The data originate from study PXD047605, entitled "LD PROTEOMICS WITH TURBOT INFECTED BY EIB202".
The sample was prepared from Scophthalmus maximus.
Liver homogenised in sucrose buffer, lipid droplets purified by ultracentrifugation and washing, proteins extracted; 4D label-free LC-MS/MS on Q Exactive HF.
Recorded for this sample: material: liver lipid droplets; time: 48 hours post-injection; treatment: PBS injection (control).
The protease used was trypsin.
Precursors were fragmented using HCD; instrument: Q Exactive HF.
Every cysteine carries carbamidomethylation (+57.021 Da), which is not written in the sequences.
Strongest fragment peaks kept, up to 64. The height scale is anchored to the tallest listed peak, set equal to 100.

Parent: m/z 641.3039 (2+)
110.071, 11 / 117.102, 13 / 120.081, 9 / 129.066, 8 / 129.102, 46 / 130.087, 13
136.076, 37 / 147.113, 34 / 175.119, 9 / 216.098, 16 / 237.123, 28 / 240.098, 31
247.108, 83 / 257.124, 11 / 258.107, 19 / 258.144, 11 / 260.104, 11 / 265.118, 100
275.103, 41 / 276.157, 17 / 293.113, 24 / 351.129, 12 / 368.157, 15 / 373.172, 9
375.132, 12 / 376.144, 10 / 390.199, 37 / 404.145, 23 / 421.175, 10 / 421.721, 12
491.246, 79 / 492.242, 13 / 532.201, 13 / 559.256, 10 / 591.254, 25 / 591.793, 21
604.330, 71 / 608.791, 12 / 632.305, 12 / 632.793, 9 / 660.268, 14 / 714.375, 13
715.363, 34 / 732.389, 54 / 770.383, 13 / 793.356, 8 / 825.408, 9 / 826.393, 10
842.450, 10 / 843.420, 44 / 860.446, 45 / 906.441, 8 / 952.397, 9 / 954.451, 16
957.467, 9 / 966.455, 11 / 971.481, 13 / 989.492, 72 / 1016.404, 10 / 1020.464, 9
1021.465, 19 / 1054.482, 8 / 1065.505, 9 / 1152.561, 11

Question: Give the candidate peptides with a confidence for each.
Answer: EYEQQLTNEK
Match probability: 99%
Also possible: none

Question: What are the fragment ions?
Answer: 129.10: y1-H2O, 130.09: y1-NH3, 136.08: immonium Y, 147.11: y1, 216.10: int. TN, 240.10: int. EQ-H2O, 257.12: int. QQ, 258.11: int. EQ, 258.14: y2-H2O, 265.12: a2, 275.10: b2-H2O, 276.16: y2, 293.11: b2, 373.17: y3-NH3, 390.20: y3, 404.15: b3-H2O, 421.18: int. YEQ, 421.72: y7-H2O²⁺, 491.25: y4, 532.20: b4-H2O, 604.33: y5, 632.79: precursor-NH3²⁺, 660.27: b5-H2O, 714.38: y6-H2O, 715.36: y6-NH3, 732.39: y6, 843.42: y7-NH3, 860.45: y7, 971.48: y8-H2O, 989.49: y8, 1152.56: y9

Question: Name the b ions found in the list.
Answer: b2.

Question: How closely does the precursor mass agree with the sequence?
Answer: Taking 641.3015 as the calculated m/z, the error equals +3.7 ppm.

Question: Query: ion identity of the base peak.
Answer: m/z 265.118 is a2: the first 2 residues (EY), charge 1+, minus CO.

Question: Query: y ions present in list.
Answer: y1, y2, y3, y4, y5, y6, y7, y8 and y9.